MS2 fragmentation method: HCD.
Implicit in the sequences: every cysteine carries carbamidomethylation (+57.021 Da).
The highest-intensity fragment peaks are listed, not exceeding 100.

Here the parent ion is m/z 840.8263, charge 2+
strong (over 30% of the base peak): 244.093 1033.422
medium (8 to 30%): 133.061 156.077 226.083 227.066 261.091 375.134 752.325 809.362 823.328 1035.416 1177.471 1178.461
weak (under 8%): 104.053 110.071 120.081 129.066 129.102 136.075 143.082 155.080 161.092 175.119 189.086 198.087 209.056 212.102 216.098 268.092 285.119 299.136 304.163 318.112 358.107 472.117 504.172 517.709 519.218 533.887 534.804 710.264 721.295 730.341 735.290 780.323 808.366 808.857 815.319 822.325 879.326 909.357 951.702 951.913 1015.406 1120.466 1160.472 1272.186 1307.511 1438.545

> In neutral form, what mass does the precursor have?
It comes to 1679.638 Da, via (m/z − 1.00728) × 2.

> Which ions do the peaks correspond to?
{"156.077": "y1", "285.119": "y2", "519.218": "y4", "735.290": "y6", "822.325": "y7", "1033.422": "y9", "1120.466": "y10", "1177.471": "y11", "244.093": "b2", "375.134": "b3", "504.172": "b4", "1015.406": "y9-18", "226.083": "b2-18", "227.066": "b2-17", "358.107": "b3-17", "216.098": "a2", "212.102": "internal-PN", "261.091": "internal-ME", "299.136": "internal-SPN", "318.112": "internal-MEG", "104.053": "imm M", "110.071": "imm H", "120.081": "imm F"}

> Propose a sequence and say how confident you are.
1. DQMEGSPNSSESFEH 99%

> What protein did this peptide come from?
Protein PRRC2C (PRRC2C, Q9Y520), residues 774 to 788.